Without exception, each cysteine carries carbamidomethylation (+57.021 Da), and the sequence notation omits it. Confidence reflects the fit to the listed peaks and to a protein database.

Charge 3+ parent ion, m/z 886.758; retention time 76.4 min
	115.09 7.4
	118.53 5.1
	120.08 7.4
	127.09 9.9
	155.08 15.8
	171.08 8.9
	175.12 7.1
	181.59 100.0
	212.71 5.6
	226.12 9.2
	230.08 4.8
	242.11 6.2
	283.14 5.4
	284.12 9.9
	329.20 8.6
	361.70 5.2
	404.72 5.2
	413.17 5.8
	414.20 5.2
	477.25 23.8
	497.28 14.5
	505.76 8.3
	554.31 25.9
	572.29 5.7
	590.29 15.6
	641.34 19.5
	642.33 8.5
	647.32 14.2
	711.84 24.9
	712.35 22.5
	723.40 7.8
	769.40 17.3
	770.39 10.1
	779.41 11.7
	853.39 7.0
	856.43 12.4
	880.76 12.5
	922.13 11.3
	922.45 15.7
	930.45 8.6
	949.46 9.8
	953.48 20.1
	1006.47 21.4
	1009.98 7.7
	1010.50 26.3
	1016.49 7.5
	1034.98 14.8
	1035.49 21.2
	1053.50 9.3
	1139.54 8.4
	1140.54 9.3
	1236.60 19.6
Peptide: GFSGLQGPPGPPGSPGEQ(deam)GPSGASGPAGPR (prob. 0.90)
Mods: deamidation on Q18 | Chemical formula: C114H172N34O40 | Monoisotopic mass: 2657.2470 Da | Intensity explained: 59% | Backbone bonds with an ion: 13 of 29
Ions assigned: {"imm F": 120.08, "internal GP-CO": 127.09, "internal GP": 155.08, "y1": 175.12, "internal GPA": 226.12, "internal QGP": 283.14, "internal PGE": 284.12, "y3": 329.20, "internal PGEQ(deam)": 413.17, "y11^2": 477.25, "y5": 497.28, "y12^2": 505.76, "y6": 554.31, "b6-H2O": 572.29, "b6": 590.29, "y7": 641.34, "b7": 647.32, "y16^2": 711.84, "y9": 769.40, "y10": 856.43, "p-H2O^3": 880.76, "y11": 953.48, "y23^2": 1006.47, "y12": 1010.50, "y24^2": 1034.98, "y24^2 13C": 1035.49, "y13": 1139.54, "y13 13C": 1140.54, "b14": 1236.60}

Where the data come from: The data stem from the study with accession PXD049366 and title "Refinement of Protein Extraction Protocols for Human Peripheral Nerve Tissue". Sample species: Homo sapiens. Recorded for this sample: material: sural nerve tissue, fresh frozen; extract: 8 M urea, Bioruptor sonication. Digestion: trypsin. Acquisition: HCD on Orbitrap Eclipse.